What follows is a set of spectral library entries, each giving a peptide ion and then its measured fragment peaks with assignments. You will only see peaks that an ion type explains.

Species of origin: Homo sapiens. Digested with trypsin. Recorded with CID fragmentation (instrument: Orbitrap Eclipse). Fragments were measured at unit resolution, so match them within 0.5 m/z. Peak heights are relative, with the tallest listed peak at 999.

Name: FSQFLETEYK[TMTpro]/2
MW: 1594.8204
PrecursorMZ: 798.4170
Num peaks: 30
451.30 485 y1
452.28 71 y1 isotope
510.19 64 b4
605.37 58 b5-H2O
614.36 999 y2
615.38 160 y2 isotope
617.38 72 y7++
623.31 144 b5
624.49 57 b5 isotope
681.48 116 y8++
734.34 106 b6-H2O
743.39 256 y3
752.31 183 b6
753.30 85 b6 isotope
789.26 107 prec-H2O++
835.36 96 b7-H2O
844.41 383 y4
845.44 104 y4 isotope
853.37 96 b7
955.46 46 y5-H2O
964.36 248 b8-H2O
973.43 355 y5
974.51 81 y5 isotope
982.37 433 b8
983.36 80 b8 isotope
1086.54 126 y6
1127.42 118 b9-H2O
1145.46 296 b9
1146.47 104 b9 isotope
1233.58 41 y7
ID confidence: 99%

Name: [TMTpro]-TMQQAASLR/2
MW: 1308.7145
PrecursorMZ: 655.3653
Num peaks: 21
406.26 329 b1
517.25 320 y5
537.29 483 b2
627.33 209 y6-H2O
637.43 361 a3
646.52 999 prec-H2O++
665.34 241 b3
765.45 296 a4
773.41 297 y7
793.45 352 b4
864.48 605 b5
904.55 939 y8
905.48 276 y8 isotope
935.50 646 b6
936.47 165 b6 isotope
1004.57 216 b7-H2O
1005.51 297 b7-NH3
1022.52 377 b7
1117.59 303 b8-H2O
1135.61 301 b8
1136.64 156 b8 isotope
ID confidence: 99%